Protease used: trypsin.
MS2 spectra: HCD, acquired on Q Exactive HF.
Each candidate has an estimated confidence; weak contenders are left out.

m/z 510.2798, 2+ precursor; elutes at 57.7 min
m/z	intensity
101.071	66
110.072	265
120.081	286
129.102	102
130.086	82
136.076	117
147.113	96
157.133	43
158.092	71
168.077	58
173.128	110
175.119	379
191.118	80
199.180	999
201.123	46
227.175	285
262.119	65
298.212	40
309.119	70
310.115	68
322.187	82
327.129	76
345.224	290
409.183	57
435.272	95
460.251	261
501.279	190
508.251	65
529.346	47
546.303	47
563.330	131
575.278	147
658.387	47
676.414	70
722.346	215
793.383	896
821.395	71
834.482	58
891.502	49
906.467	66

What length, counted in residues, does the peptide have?
Peptide length = 9 residues.

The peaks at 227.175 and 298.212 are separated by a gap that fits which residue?
Observed difference: 71.037. Matching residue: alanine (A). Residue mass: 71.037.

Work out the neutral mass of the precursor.
(m/z − 1.00728) × 2 = 1018.545 Da.

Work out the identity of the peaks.
120.081 is imm. F, 158.092 is y(1)-NH3, 175.119 is y(1), 199.180 is a(2), 227.175 is b(2), 298.212 is b(3), 345.224 is y(3), 460.251 is y(4), 501.279 is p-H2O(2+), 575.278 is y(5), 722.346 is y(6), 793.383 is y(7), 906.467 is y(8)

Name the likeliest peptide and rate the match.
LIAFDDAVR 0.99